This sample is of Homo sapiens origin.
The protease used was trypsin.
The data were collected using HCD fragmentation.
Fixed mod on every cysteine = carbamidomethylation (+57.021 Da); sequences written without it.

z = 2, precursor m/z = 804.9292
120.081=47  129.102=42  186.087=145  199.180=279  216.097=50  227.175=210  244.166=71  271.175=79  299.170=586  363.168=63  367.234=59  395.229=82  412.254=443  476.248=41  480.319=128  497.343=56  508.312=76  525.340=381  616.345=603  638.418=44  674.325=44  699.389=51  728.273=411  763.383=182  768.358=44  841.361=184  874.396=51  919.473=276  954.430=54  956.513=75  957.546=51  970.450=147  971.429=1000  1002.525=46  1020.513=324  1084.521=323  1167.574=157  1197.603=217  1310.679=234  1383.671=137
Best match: NALLLLPEEQ[+0.9840]QDPK 50% or NALLLLPEEQQ[+0.9840]DPK 40%
The site of the modification is ambiguous.
Species: Homo sapiens | Observed mass: 1607.844 Da
Explained peaks under the best match:
120.081=47(?)  129.102=42(y1-H2O)  186.087=145(b2)  199.180=279(LL-CO internal)  216.097=50(?)  227.175=210(LL internal)  244.166=71(y2)  271.175=79(a3)  299.170=586(b3)  363.168=63(?)  367.234=59(?)  395.229=82(b4-NH3)  412.254=443(b4)  476.248=41(?)  480.319=128(?)  497.343=56(a5)  508.312=76(b5-NH3)  525.340=381(b5)  616.345=603(?)  638.418=44(b6)  674.325=44(?)  699.389=51(?)  728.273=411(PEEQ[+0.9840]QD internal)  763.383=182(?)  768.358=44(?)  841.361=184(?)  874.396=51(?)  919.473=276(?)  954.430=54(?)  956.513=75(?)  957.546=51(?)  970.450=147(?)  971.429=1000(y8)  1002.525=46(?)  1020.513=324(?)  1084.521=323(y9)  1167.574=157(?)  1197.603=217(y10)  1310.679=234(y11)  1383.671=137(?)